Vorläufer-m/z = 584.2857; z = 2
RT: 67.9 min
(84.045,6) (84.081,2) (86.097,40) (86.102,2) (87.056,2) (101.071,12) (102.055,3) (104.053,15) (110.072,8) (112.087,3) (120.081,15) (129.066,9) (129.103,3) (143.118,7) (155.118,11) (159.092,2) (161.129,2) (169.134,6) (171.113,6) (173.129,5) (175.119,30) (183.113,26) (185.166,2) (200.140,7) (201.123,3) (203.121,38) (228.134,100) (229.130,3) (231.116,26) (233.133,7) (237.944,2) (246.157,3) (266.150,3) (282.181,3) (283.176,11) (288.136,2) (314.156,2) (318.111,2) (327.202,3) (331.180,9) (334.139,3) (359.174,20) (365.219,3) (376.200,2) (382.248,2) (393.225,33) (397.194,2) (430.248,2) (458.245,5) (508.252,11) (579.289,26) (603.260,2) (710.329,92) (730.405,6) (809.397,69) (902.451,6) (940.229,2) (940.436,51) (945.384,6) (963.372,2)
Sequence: GAVMVMADFAR
Certainty: 0.99
Alternative assignments: none close
Molecular formula: C50H82N14O14S2; Explained intensity: 76%; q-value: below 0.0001; Precursor neutral mass: 1166.557 Da; Stretches of unproven order: G1-A2
Interpreted peaks:
228.134	b3
710.329	y6
809.397	y7
940.436	y8
203.121	int. VM-CO
393.225	y3
175.119	y1
579.289	y5
231.116	int. VM
359.174	b4
120.081	immonium F
104.053	immonium M
101.071	a2
508.252	y4
129.066	b2
331.180	a4
143.118	int. AV-CO
200.140	a3
171.113	int. AV
458.245	b5
246.157	y2
112.087	immonium R-NH3
334.139	int. ADF
229.130	y2-NH3
376.200	y3-NH3
430.248	a5
318.111	int. MAD

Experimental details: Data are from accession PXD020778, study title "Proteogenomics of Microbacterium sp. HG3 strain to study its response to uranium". The sample comes from Microbacterium sp. Experimental condition: strain: HG3. The proteins were cleaved with trypsin. MS used: Q Exactive HF.